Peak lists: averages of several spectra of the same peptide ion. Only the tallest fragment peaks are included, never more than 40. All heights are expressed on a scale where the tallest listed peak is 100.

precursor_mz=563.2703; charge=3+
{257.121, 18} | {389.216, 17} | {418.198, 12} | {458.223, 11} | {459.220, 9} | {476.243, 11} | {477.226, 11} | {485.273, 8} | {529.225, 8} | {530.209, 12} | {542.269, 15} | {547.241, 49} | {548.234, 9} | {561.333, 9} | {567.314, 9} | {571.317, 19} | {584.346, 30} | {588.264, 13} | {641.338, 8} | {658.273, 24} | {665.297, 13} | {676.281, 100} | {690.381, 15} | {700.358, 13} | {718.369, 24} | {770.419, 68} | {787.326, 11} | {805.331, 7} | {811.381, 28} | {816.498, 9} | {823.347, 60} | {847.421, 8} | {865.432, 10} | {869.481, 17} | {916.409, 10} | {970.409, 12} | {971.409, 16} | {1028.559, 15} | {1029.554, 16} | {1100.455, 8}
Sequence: FLQSLEFFEENER
Confidence: almost certain, 99%
Mods: none; Theoretical neutral mass: 1686.7890 Da; Share of listed intensity explained: 57%; Backbone bonds with an ion: 7 of 12; Order not shown by the fragments: F1-Q3, L5-E6, N11-R13
Peak assignments: 418.198 is y3 +NER, 547.241 is y4 +E, 676.281 is y5 +E, 823.347 is y6 +F, 970.409 is y7 +F, 389.216 is b3 +FLQ, 476.243 is b4 +S, 718.369 is b6 +LE, 865.432 is b7 +F, 529.225 is y4-18, 530.209 is y4-17, 658.273 is y5-18, 805.331 is y6-18, 459.220 is b4-17, 571.317 is b5-18, 700.358 is b6-18, 847.421 is b7-18, 690.381 is a6, 458.223 is int QSLE, 477.226 is int SLEF

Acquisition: The sample under study is from Zea mays. Fragmentation was done with CID.